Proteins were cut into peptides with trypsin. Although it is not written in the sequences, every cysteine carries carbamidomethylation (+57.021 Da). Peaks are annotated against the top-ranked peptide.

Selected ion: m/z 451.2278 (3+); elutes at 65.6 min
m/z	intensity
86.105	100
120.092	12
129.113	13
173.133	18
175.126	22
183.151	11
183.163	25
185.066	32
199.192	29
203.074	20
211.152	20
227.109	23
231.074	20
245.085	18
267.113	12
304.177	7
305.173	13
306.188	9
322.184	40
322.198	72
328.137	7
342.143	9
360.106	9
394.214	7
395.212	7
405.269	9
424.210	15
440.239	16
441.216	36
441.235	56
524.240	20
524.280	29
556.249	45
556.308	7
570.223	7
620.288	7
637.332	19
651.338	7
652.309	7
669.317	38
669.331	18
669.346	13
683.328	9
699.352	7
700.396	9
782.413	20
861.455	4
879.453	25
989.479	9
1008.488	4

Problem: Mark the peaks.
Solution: y1 = 175.126 | y3 = 441.216 | y4 = 556.249 | y5 = 669.331 | y6 = 782.413 | y7 = 879.453 | y7++ = 440.239 | y8 = 1008.488 | b5 = 570.223 | b6 = 683.328 | y3-NH3 = 424.210 | y5-H2O = 651.338 | y5-NH3 = 652.309 | y7-H2O = 861.455 | internal DDE = 360.106 | imm. R = 129.113

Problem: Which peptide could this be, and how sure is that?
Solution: IDDEPILN[+0.9840]HER
Assignment confidence: 99%

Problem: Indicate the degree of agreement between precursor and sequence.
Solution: Using the theoretical m/z of 451.2211, one obtains an error of +14.8 ppm.

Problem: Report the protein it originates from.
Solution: Pyruvate flavodoxin oxidoreductase subunit gamma (porG, A0A1Q4N5G2, Helicobacter pylori), residues 53 to 63; number of other genes with the same peptide: 1.